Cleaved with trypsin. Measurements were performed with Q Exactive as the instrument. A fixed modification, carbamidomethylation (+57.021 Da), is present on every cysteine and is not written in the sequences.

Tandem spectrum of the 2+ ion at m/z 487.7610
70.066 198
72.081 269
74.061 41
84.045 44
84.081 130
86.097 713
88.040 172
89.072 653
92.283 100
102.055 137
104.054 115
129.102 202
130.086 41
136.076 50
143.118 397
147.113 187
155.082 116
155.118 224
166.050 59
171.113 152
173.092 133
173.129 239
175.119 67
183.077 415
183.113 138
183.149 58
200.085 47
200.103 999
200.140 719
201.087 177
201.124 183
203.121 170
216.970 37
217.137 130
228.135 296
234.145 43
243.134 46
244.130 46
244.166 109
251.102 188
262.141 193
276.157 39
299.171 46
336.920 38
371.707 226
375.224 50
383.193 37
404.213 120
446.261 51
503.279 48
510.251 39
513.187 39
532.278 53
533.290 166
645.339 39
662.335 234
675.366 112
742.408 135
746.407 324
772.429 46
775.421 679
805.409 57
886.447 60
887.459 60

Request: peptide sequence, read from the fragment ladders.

The neutral mass of the precursor (m/z 487.7610, 2+) is 973.507 Da.

The y ions, taken from the C-terminus, build up from water plus a proton (19.018):
y1 147.113: +128.095 = K
y2 262.141: +115.028 = D
y3 375.224: +113.083 = L/I
y4 446.261: +71.037 = A
y5 533.290: +87.029 = S
y6 662.335: +129.045 = E
y7 775.421: +113.086 = L/I
Gap from the last y ion to MH+: 199.09 = tentatively A + Q, order unknown

From these steps alone: (199.09 Da)LESALDK. Each L may be isoleucine.

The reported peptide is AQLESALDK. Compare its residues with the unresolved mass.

199.09 Da is AQ, whose residues add up to 199.096.
Whole peptide: calculated 973.508 Da, measured 973.507.

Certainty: firm, 99%
Peak labels:
- y1, 147.113
- y2, 262.141
- y3, 375.224
- y4, 446.261
- y5, 533.290
- y6, 662.335
- y7, 775.421
- b2, 200.103
- y1-H2O, 129.102
- y1-NH3, 130.086
- y2-H2O, 244.130
- y8-NH3, 886.447
- b2-NH3, 183.077
- E-H2O immonium, 84.045
- K-NH3 immonium, 84.081
- L/I immonium, 86.097
- D immonium, 88.040
- E immonium, 102.055